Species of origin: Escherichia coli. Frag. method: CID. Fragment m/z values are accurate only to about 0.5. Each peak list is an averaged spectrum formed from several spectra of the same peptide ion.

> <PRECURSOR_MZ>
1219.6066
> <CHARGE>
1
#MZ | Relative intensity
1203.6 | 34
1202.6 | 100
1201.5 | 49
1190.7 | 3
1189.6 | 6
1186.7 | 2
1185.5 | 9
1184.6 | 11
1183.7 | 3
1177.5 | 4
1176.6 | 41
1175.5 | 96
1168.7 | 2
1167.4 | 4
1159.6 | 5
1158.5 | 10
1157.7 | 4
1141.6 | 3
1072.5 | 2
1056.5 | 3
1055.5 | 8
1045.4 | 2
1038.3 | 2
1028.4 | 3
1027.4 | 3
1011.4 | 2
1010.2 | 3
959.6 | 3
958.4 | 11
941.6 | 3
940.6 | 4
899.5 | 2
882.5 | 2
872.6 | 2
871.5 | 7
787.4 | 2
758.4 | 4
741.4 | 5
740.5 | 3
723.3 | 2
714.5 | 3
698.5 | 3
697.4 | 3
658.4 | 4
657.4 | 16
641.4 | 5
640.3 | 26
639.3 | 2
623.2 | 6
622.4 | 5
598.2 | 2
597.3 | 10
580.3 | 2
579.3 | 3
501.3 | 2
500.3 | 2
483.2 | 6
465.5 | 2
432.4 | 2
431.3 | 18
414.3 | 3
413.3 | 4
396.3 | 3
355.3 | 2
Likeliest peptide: FNSLTPEQQR, 0.99
Modified residues: none | Chemical formula: C52H82N16O18 | Bond coverage: 3 of 9 | Protein: Autonomous glycyl radical cofactor (grcA, P68066) | Taxon: Escherichia coli
Assigned peaks: 431.3: y3 +QQR; 657.4: y5 +PE; 958.4: y8 +SLT; 640.3: y5-NH3; 899.5: b8-H2O; 1201.5: prec-H2O; 1202.6: prec-NH3; 432.4: y3 M+1; 641.4: y5-NH3 M+1; 658.4: y5 M+1; 959.6: y8 M+1